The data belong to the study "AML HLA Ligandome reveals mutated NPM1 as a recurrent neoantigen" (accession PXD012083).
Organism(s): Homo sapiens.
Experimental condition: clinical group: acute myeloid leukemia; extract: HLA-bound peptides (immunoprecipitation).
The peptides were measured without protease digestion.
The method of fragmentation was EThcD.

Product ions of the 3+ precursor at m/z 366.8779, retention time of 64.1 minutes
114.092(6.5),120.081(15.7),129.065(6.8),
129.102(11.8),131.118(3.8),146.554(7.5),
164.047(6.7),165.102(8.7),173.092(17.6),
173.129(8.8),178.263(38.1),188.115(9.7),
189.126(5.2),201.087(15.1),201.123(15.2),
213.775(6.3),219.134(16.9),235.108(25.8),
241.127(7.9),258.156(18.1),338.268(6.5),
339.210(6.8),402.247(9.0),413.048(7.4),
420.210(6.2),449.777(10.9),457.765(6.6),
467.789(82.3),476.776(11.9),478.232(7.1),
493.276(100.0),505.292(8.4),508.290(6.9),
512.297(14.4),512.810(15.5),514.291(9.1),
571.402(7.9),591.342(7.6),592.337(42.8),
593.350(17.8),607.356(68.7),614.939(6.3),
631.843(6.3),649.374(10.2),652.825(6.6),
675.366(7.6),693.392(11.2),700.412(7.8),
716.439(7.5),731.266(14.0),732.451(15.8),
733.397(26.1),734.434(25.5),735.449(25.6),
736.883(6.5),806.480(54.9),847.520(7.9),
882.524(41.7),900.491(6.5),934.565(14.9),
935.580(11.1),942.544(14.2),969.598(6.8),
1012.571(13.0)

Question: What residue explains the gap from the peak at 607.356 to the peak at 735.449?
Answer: The observed gap, 128.093, agrees with the residue mass of lysine (K), 128.095.

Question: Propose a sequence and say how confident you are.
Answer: AEFKVTIKY
Probability: 99%

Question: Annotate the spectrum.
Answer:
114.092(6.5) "n/a",120.081(15.7) "immonium F",129.065(6.8) "n/a",
129.102(11.8) "n/a",131.118(3.8) "n/a",146.554(7.5) "n/a",
164.047(6.7) "n/a",165.102(8.7) "n/a",173.092(17.6) "a2",
173.129(8.8) "int VT-CO",178.263(38.1) "n/a",188.115(9.7) "n/a",
189.126(5.2) "n/a",201.087(15.1) "b2",201.123(15.2) "int VT",
213.775(6.3) "n/a",219.134(16.9) "n/a",235.108(25.8) "n/a",
241.127(7.9) "n/a",258.156(18.1) "n/a",338.268(6.5) "n/a",
339.210(6.8) "n/a",402.247(9.0) "n/a",413.048(7.4) "n/a",
420.210(6.2) "n/a",449.777(10.9) "y7++",457.765(6.6) "n/a",
467.789(82.3) "c8++",476.776(11.9) "n/a",478.232(7.1) "n/a",
493.276(100.0) "c4",505.292(8.4) "y8-H2O++",508.290(6.9) "z4",
512.297(14.4) "n/a",512.810(15.5) "n/a",514.291(9.1) "y8++",
571.402(7.9) "n/a",591.342(7.6) "n/a",592.337(42.8) "c5",
593.350(17.8) "n/a",607.356(68.7) "z5",614.939(6.3) "n/a",
631.843(6.3) "n/a",649.374(10.2) "n/a",652.825(6.6) "n/a",
675.366(7.6) "n/a",693.392(11.2) "c6",700.412(7.8) "n/a",
716.439(7.5) "n/a",731.266(14.0) "n/a",732.451(15.8) "n/a",
733.397(26.1) "n/a",734.434(25.5) "y6-NH3",735.449(25.6) "z6",
736.883(6.5) "n/a",806.480(54.9) "c7",847.520(7.9) "n/a",
882.524(41.7) "z7",900.491(6.5) "n/a",934.565(14.9) "c8",
935.580(11.1) "n/a",942.544(14.2) "n/a",969.598(6.8) "n/a",
1012.571(13.0) "z8+H"

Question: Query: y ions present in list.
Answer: y7 and y8.

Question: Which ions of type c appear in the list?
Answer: c4, c5, c6, c7 and c8.